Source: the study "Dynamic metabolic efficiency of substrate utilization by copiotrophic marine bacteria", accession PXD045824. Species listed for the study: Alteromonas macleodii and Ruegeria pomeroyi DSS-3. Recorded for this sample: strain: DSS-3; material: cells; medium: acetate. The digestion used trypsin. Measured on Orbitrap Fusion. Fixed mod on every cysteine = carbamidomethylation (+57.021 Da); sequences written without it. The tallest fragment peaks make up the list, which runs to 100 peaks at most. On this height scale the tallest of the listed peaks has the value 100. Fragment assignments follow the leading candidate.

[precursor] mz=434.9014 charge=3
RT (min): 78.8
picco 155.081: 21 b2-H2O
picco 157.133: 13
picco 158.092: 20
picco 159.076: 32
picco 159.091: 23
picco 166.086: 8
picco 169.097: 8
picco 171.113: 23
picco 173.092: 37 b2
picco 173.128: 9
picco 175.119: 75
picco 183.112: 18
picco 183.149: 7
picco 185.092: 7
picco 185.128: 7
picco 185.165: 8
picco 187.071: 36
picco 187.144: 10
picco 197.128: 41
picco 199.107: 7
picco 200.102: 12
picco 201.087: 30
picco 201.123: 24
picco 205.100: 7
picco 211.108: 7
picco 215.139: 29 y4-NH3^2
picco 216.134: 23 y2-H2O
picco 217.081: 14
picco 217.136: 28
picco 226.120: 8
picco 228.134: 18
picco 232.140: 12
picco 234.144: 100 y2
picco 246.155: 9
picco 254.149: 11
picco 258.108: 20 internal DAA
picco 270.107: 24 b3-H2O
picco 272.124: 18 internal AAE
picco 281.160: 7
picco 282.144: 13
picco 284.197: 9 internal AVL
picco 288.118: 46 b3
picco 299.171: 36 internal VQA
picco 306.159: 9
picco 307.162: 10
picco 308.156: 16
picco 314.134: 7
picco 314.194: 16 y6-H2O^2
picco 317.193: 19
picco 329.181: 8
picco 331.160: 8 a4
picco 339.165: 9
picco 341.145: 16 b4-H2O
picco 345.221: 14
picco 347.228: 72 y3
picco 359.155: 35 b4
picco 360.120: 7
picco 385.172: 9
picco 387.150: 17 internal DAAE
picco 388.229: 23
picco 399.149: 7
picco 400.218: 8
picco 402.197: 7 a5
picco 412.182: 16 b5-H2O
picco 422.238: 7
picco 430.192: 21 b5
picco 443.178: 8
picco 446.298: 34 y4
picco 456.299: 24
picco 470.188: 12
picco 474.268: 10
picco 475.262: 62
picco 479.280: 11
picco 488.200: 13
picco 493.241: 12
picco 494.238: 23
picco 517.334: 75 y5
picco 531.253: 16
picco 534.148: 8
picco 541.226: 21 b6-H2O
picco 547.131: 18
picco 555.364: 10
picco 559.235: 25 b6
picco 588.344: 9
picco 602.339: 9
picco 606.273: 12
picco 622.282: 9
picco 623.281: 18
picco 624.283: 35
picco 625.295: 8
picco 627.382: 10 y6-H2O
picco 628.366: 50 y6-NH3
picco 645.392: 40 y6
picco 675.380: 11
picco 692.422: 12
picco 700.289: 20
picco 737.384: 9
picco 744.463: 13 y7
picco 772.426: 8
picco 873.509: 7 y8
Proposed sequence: ATDAAEVQAVLSK (99%)
Precursor error: -0.2 ppm
Matched intensity: 44%
Cleavages seen: 10 of 12
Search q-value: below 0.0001
Protein: WHEP-TRS domain-containing protein (SPO1866, Q5LSA2)
Position in protein: 265-277
Organism: Ruegeria pomeroyi
Measured neutral mass: 1301.682 Da